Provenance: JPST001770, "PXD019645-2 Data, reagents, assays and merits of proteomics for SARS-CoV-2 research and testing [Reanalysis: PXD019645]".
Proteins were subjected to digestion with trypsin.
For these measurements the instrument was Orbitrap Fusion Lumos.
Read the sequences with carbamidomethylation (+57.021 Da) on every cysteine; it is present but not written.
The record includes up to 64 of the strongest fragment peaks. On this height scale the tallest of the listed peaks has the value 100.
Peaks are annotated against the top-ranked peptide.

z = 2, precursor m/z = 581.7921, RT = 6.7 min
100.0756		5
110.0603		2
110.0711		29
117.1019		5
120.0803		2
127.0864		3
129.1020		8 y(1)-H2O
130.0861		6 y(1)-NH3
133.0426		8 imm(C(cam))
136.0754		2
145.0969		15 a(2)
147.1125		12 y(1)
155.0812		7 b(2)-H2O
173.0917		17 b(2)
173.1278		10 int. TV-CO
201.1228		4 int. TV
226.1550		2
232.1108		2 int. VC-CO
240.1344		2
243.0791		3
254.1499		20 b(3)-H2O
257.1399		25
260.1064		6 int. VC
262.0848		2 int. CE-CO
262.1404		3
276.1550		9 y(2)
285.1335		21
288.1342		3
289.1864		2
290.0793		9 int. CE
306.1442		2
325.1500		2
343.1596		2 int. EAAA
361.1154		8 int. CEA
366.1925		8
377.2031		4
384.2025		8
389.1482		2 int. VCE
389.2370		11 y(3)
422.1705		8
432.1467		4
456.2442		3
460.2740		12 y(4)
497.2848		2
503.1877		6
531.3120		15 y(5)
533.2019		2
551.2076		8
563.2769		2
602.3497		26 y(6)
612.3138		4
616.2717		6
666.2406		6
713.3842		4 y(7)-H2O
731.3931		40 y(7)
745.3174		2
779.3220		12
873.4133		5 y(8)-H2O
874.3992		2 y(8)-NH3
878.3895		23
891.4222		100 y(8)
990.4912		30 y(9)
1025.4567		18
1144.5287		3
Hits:
- ATVCEAAALEK: 99%
Calculated mass: 1161.5700 Da | Precursor error: -0.3 ppm | Matched intensity: 62% | Cleavages seen: 9 of 10 | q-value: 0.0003 | Precursor neutral mass: 1161.570 Da